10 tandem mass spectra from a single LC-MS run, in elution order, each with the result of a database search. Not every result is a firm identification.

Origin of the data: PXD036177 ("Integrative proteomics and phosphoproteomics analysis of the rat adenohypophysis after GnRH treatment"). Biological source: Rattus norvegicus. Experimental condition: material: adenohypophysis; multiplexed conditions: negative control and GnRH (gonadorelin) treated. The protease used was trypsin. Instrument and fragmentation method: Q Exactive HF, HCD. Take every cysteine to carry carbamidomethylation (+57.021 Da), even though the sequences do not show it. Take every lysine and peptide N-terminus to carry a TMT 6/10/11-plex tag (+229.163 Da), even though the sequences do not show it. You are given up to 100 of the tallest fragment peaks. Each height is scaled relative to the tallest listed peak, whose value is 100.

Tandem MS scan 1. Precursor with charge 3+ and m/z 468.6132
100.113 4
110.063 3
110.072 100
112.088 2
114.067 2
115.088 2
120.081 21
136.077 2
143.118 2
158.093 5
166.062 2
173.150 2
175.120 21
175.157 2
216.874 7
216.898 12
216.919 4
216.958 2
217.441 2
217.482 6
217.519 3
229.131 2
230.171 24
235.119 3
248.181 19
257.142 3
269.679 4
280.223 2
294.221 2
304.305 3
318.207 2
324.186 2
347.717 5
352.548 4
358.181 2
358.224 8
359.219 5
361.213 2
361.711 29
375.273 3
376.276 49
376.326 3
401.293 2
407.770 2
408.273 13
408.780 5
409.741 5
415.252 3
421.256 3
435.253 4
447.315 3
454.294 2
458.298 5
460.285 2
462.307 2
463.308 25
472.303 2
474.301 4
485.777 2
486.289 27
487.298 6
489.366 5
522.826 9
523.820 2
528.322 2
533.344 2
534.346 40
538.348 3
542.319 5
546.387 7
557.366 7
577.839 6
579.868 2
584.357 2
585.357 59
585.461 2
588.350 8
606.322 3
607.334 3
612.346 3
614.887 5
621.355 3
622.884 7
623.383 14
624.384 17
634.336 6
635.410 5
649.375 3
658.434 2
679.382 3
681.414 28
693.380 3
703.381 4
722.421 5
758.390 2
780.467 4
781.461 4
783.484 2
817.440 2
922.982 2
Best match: QGAVHFASK as its M+1 isotope - 99%
PTMs: only the fixed ones
Matched intensity: 55%
Bonds covered: 8 of 8
Order not shown by the fragments: none
Explained peaks:
110.072,imm H
120.081,imm F
230.171,cleaved tag
358.224,b(1)+
361.711,b(5)++
376.276,y(1)+
409.741,y(5)++
415.252,b(2)+
458.298,a(3)+
463.308,y(2)+
486.289,b(3)+
534.346,y(3)+
557.366,a(4)+
585.357,b(4)+
681.414,y(4)+
722.421,b(5)+

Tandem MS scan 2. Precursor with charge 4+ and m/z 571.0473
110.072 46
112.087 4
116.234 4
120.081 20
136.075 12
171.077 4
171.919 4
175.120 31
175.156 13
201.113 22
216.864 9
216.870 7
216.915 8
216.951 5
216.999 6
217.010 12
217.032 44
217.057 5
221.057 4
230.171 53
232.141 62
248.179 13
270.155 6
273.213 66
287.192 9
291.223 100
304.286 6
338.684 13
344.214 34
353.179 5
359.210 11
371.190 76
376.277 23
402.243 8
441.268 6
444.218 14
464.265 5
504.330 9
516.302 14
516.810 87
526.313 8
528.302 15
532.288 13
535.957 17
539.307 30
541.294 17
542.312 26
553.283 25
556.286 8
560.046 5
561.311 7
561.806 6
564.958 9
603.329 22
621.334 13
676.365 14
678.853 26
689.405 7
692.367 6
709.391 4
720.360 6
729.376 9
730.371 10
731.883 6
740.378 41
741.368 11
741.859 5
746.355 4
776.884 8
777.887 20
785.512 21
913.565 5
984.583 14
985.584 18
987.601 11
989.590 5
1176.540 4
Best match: RPGTSLVDADDTFHHQVR as its M+1 isotope - 99%
PTMs: only the fixed ones
Matched intensity: 22%
Bonds covered: 9 of 17
Order not shown by the fragments: R1-S5, L6-D8, A9-D10, Q16-V17
Explained peaks:
110.072,imm H
112.087,imm R-NH3
120.081,imm F
175.120,y(1)+
230.171,cleaved tag
270.155,y(4)++
338.684,y(5)++
402.243,y(3)+
528.302,b(8)++
539.307,y(4)+
621.334,b(10)++
676.365,y(5)+
678.853,b(11)++
720.360,b(12)-H2O++
729.376,b(12)++
776.884,y(13)++

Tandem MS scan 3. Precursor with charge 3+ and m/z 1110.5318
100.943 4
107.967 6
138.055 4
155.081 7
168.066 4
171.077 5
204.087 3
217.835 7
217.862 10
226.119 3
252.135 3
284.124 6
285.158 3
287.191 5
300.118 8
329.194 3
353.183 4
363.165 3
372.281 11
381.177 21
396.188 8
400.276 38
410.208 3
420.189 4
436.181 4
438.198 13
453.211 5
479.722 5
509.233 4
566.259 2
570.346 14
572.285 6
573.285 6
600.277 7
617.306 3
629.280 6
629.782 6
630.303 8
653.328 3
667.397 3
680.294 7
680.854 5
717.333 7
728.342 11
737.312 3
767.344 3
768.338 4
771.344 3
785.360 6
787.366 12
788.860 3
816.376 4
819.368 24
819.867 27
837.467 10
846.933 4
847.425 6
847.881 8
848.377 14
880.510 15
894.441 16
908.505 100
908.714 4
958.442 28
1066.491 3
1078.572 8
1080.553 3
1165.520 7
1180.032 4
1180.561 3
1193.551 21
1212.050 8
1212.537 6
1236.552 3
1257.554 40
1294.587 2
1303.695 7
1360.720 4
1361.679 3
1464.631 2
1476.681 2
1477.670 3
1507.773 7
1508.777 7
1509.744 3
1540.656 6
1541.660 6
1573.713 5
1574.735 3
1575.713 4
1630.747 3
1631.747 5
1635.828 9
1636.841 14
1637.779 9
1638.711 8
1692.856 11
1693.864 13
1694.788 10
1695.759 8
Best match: GLP[+15.9949]GPP[+15.9949]GAP[+15.9949]GPQGFQGPPGEP[+15.9949]GEP[+15.9949]GASGPM[+15.9949]GPR - 65%
Explained peaks:
155.081,int GP
171.077,int P[+15.9949]G
226.119,int PQ
252.135,int GPP
284.124,int PGE
287.191,b(1)+
300.118,int GEP[+15.9949]
329.194,y(3)+
372.281,a(2)+
381.177,int P[+15.9949]GPP[+15.9949]
396.188,int P[+15.9949]GPQ
400.276,b(2)+
438.198,int P[+15.9949]GPP[+15.9949]G
453.211,int P[+15.9949]GPQG
479.722,y(10)++
509.233,int P[+15.9949]GPP[+15.9949]GA
570.346,b(4)+
573.285,y(5)+
600.277,int P[+15.9949]GPQGF
629.280,y(13)++
629.782,y(13)++ isotope
630.303,y(6)+
667.397,b(5)+
717.333,y(7)+
771.344,y(8)-NH3+
787.366,y(17)-CH4SO++
819.368,y(17)++
819.867,y(17)++ isotope
837.467,b(7)+
847.881,y(18)++
848.377,y(18)++ isotope
880.510,a(8)+
894.441,y(10)-CH4SO+
908.505,b(8)+
958.442,y(10)+
1078.572,b(10)+
1193.551,y(13)-CH4SO+
1257.554,y(13)+
1303.695,b(12)+
1476.681,y(16)-CH4SO+
1507.773,b(14)+
1508.777,b(14)+ isotope
1630.747,y(18)-CH4SO+
1631.747,y(18)-CH4SO+ isotope
1635.828,b(15)+
1636.841,b(15)+ isotope
1692.856,b(16)+
1693.864,b(16)+ isotope

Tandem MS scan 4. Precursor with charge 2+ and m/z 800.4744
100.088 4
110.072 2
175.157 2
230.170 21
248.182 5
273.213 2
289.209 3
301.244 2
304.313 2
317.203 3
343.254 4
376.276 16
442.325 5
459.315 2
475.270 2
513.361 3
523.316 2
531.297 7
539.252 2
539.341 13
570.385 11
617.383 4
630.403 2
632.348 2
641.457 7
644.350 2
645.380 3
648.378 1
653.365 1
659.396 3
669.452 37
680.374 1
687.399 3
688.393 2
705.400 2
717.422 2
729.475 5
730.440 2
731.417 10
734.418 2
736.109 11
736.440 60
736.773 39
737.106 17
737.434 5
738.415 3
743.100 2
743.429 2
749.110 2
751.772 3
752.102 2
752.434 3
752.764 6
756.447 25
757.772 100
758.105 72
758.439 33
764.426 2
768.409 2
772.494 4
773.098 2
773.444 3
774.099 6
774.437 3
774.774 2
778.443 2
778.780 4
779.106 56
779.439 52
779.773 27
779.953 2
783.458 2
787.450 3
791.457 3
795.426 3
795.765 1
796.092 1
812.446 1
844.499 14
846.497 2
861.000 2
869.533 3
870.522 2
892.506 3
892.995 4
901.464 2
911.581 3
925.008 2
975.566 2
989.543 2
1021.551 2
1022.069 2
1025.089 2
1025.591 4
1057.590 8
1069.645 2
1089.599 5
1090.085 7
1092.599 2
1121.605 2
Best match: SVDTVIPPGEK - 65%
Explained peaks:
230.170,cleaved tag
289.209,a(1)+
317.203,b(1)+
376.276,y(1)+
531.297,b(3)+
632.348,b(4)+
659.396,y(4)+
731.417,b(5)+
756.447,y(5)+
791.457,prec-H2O++
844.499,b(6)+
869.533,y(6)+
1069.645,y(8)+

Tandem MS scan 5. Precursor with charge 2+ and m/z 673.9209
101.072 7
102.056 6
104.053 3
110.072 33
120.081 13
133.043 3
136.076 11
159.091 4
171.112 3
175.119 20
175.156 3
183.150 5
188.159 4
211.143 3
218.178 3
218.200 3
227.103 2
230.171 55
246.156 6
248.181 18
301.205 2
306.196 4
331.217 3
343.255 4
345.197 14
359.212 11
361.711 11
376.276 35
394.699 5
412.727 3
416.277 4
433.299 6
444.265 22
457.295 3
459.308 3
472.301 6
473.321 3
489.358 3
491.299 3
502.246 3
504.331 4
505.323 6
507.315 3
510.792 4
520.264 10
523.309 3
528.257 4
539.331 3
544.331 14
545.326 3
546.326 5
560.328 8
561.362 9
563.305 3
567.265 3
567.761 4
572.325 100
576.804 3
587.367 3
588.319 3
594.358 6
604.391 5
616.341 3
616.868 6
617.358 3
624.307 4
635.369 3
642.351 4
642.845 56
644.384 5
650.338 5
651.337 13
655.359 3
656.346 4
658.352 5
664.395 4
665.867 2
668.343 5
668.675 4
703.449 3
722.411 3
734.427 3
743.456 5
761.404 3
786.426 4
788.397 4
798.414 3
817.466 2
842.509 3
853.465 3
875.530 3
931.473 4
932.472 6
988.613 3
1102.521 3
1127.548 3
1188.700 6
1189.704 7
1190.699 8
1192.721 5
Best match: ELTAVVQ[+0.9840]K - 65%
Explained peaks:
102.056,imm E
230.171,cleaved tag
331.217,a(1)+
359.212,b(1)+
376.276,y(1)+
472.301,b(2)+
505.323,y(2)+
587.367,y(3)-NH3+
604.391,y(3)+
644.384,b(4)+
703.449,y(4)+
743.456,b(5)+
842.509,b(6)+
875.530,y(6)+
988.613,y(7)+

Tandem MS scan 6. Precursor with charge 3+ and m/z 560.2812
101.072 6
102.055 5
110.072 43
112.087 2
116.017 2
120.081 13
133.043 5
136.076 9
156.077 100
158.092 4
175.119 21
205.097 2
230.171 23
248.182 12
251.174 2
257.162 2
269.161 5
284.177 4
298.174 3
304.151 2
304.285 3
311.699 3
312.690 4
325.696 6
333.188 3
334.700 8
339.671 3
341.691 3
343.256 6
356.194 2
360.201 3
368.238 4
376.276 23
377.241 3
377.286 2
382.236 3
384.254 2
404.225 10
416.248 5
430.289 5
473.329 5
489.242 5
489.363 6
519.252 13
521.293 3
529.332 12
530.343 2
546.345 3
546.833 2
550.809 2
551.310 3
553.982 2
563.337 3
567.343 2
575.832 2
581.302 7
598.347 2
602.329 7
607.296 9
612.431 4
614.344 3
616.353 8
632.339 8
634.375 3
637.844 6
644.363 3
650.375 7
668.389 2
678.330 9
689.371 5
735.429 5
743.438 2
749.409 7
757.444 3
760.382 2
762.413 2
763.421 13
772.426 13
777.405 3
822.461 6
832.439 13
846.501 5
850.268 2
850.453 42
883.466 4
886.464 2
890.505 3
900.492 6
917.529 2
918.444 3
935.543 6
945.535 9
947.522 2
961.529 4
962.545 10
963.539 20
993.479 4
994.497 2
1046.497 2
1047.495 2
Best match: WLCNDQIDAGTR as its M+1 isotope - 90%
PTMs: only the fixed ones
Matched intensity: 18%
Bonds covered: 9 of 11
Order not shown by the fragments: N4-D5, G10-T11
Explained peaks:
101.072,imm Q
112.087,imm R-NH3
133.043,imm C(cam)
158.092,y(1)-NH3+
175.119,y(1)+
230.171,cleaved tag
333.188,y(3)+
404.225,y(4)+
416.248,b(1)+
519.252,y(5)+
529.332,b(2)+
632.339,y(6)+
689.371,b(3)+
760.382,y(7)+
918.444,b(5)+
1046.497,b(6)+
1047.495,b(6)+ isotope

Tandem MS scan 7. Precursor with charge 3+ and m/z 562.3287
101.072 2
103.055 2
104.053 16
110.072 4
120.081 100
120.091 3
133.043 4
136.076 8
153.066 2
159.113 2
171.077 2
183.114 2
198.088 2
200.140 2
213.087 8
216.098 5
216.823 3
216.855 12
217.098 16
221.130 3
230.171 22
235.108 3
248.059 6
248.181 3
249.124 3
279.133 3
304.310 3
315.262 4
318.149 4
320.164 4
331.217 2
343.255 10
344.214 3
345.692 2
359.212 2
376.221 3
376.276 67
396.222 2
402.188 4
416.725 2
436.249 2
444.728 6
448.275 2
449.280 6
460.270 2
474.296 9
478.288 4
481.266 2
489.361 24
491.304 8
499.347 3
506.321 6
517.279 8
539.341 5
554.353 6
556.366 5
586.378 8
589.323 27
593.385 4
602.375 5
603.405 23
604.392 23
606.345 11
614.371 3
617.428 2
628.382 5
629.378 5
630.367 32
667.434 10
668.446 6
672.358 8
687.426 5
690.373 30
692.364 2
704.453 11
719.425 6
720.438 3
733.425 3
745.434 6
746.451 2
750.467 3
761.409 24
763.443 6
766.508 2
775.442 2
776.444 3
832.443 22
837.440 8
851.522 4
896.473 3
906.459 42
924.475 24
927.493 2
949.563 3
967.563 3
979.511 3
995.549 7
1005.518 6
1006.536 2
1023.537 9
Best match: ETGLMAFTNLK as its M+2 isotope - 99%
PTMs: only the fixed ones
Matched intensity: 45%
Bonds covered: 9 of 10
Order not shown by the fragments: T2-G3
Explained peaks:
104.053,imm M
120.081,imm F
198.088,int TN-H2O
216.098,int TN
221.130,int FT-CO
230.171,cleaved tag
249.124,int FT
331.217,a(1)+
344.214,y(4)-NH3++
359.212,b(1)+
376.276,y(1)+
489.361,y(2)+
517.279,b(3)+
586.378,y(3)-NH3+
602.375,a(4)+
603.405,y(3)+
630.367,b(4)+
687.426,y(4)-NH3+
704.453,y(4)+
761.409,b(5)+
832.443,b(6)+
851.522,y(5)+
979.511,b(7)+

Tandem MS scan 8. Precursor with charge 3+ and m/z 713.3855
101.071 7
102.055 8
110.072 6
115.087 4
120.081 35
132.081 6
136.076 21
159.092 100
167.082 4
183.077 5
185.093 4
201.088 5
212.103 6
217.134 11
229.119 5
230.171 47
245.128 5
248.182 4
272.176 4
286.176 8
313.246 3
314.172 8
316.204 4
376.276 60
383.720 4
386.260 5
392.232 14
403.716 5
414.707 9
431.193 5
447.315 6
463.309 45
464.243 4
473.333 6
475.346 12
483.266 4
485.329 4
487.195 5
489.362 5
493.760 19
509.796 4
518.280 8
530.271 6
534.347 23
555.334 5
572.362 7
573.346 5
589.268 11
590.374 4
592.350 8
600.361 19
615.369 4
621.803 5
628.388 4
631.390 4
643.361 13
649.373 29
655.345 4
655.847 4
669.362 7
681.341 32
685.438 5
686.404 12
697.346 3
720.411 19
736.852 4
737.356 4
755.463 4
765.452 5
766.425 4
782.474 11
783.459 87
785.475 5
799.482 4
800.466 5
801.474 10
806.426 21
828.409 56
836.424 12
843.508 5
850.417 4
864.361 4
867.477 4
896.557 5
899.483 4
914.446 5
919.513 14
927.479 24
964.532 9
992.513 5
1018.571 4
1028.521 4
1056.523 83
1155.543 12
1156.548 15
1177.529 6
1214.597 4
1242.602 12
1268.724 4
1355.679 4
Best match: NSSYFVEWIPNN[-17.0265]VK - 70%
Explained peaks:
102.055,imm E
120.081,imm F
136.076,imm Y
159.092,imm W
212.103,int PN
229.119,int VE
230.171,cleaved tag
376.276,y(1)+
383.720,y(5)-NH3++
392.232,y(5)++
475.346,y(2)+
518.280,b(3)+
555.334,y(3)-NH3+
572.362,y(3)+
681.341,b(4)+
686.404,y(4)+
766.425,y(5)-NH3+
783.459,y(5)+
828.409,b(5)+
899.483,a(6)+
927.479,b(6)+
1028.521,a(7)+
1056.523,b(7)+
1242.602,b(8)+
1355.679,b(9)+

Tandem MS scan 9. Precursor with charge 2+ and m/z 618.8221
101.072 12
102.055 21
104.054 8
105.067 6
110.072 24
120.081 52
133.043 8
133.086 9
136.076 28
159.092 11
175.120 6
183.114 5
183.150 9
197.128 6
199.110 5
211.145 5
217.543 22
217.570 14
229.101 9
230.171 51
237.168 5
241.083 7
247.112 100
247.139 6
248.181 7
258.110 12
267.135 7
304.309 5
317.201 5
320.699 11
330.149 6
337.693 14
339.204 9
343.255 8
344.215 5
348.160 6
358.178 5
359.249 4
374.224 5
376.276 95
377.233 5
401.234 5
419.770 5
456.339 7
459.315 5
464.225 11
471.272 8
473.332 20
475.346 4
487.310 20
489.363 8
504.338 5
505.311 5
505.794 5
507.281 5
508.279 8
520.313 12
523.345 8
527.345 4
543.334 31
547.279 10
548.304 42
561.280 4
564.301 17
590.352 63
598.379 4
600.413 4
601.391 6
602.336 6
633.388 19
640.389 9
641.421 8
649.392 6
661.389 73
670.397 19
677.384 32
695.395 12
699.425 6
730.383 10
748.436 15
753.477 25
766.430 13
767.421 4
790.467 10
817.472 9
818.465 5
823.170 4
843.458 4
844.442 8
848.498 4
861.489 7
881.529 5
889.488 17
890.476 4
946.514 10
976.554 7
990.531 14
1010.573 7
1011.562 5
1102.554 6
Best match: GGGFLPMTPM - 99%
PTMs: only the fixed ones
Error: +4.1 ppm
Matched intensity: 30%
Bonds covered: 6 of 9
Order not shown by the fragments: G1-G2, P6-M7, P9-M10
Explained peaks:
104.054,imm M
120.081,imm F
229.101,y(2)-H2O+
230.171,cleaved tag
247.112,y(2)+
330.149,y(3)-H2O+
344.215,b(2)+
348.160,y(3)+
401.234,b(3)+
520.313,a(4)+
548.304,b(4)+
661.389,b(5)+
861.489,a(7)+
889.488,b(7)+
990.531,b(8)+

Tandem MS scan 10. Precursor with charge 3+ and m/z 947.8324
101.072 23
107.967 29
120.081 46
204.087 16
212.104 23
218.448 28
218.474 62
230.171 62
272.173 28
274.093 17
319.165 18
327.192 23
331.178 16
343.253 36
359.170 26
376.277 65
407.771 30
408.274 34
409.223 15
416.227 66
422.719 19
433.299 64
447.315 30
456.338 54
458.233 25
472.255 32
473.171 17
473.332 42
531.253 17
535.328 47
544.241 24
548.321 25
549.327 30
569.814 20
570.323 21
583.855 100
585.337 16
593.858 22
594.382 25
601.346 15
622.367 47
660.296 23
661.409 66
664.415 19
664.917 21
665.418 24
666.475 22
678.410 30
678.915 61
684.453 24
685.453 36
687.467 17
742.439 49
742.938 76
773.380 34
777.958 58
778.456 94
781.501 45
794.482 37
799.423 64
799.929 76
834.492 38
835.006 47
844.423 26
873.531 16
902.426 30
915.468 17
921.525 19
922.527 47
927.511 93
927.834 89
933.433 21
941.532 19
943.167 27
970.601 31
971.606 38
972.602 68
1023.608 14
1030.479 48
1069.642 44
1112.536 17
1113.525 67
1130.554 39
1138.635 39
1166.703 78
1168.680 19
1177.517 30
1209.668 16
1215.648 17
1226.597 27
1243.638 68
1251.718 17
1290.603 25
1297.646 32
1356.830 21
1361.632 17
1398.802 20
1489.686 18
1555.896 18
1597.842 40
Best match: EEIQDASQLPPSFDLFEAFAK as its M+1 isotope - 99%
PTMs: only the fixed ones
Matched intensity: 21%
Bonds covered: 10 of 20
Order not shown by the fragments: E1-I3, Q4-D5, S7-Q8, P10-L15, F16-E17
Explained peaks:
101.072,imm Q
120.081,imm F
230.171,cleaved tag
376.277,y(1)+
447.315,y(2)+
594.382,y(3)+
601.346,b(3)+
665.418,y(4)+
799.423,y(12)++
799.929,y(12)++ isotope
844.423,b(5)+
915.468,b(6)+
941.532,y(6)+
1112.536,b(8)-H2O+
1113.525,b(8)-NH3+
1130.554,b(8)+
1215.648,a(9)+
1226.597,b(9)-NH3+
1243.638,b(9)+
1597.842,y(12)+